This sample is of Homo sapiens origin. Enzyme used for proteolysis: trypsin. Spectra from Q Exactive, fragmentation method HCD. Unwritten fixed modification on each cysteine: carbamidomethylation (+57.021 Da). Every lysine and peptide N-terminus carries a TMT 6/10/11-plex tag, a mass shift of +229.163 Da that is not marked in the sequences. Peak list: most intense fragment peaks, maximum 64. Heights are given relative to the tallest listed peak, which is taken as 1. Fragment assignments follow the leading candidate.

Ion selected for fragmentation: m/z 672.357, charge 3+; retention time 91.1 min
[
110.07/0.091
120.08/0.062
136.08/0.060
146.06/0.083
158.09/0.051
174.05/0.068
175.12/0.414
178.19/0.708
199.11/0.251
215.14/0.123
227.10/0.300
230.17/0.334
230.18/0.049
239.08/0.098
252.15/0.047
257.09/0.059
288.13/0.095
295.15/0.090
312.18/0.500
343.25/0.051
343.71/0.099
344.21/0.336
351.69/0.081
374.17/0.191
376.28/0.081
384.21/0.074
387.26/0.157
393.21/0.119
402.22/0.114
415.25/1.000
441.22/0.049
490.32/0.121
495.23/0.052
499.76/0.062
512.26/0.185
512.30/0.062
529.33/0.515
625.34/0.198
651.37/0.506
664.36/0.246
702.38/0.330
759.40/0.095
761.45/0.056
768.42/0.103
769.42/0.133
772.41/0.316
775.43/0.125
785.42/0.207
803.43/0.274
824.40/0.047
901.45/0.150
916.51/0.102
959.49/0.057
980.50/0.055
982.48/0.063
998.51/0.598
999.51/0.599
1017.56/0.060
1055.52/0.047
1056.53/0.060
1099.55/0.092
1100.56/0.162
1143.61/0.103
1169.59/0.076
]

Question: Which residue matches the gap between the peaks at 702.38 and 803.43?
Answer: A residue mass of 101.05, that of threonine (T), matches the observed gap of 101.05.

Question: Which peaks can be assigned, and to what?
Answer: imm(H) 110.07 | imm(F) 120.08 | y1-NH3 158.09 | y1 175.12 | int(TP) 199.11 | int(TL) 215.14 | int(PE) 227.10 | intact tag 230.17 | int(PW[Trp->Kynurenin]) 288.13 | y2-NH3 295.15 | y2 312.18 | b1 344.21 | int(PEF) 374.17 | a2 387.26 | b2 415.25 | y3 441.22 | y4-NH3 495.23 | y8^2+ 499.76 | y4 512.26 | b3 512.30 | y5 625.34 | b4 702.38 | y6 772.41 | a5 775.43 | b5-H2O 785.42 | b5 803.43 | y7 901.45 | b6 916.51 | y8-H2O 980.50 | y8 998.51 | y8 M+1 999.51 | b7 1017.56 | y9 1099.55

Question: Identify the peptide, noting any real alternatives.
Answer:
#1 NAPW[Trp->Kynurenin]TLTPEFLAEHR | probable, 90%